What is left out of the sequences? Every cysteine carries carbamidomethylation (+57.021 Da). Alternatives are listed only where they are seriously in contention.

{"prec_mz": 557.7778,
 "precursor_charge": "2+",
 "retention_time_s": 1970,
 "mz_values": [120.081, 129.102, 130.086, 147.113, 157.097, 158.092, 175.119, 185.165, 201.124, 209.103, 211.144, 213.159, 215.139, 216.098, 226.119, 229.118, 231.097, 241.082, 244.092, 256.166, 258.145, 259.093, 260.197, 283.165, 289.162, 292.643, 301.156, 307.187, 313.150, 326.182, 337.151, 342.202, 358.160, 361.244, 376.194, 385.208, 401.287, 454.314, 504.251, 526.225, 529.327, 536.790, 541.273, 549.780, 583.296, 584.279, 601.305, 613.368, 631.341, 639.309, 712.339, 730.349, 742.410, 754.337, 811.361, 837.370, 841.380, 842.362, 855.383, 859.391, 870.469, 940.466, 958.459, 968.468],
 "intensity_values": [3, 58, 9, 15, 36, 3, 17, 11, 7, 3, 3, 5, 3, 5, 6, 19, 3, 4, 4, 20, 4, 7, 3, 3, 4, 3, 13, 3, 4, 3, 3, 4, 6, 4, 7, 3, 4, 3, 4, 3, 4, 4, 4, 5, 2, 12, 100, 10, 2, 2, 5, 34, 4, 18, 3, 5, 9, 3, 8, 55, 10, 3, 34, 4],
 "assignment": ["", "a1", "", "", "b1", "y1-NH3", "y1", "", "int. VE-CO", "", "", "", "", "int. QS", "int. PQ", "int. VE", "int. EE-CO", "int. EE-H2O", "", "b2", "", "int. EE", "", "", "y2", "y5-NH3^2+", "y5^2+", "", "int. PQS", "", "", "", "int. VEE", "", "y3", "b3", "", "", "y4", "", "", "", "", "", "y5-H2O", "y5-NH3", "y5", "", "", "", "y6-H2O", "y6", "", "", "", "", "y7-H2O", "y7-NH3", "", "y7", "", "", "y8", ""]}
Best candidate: (+43.01)-IVEEPQSNR 99%
Chemical formula: C45H75N15O18 | Theoretical neutral mass: 1113.5415 Da | Share of listed intensity explained: 73% | Bonds covered: 8 of 8 | Precursor neutral mass: 1113.541 Da | Order taken from the database: none

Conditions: Sampled organism(s): Homo sapiens. Recorded for this sample: clinical group: histologically normal; time: adult; material: CD4+ T cells; extract: basic reversed-phase peptide fractionation; method: basic reversed-phase fractionation, LTQ Orbitrap Elite; fraction: 07. Digest: trypsin. How were the ions fragmented? By HCD.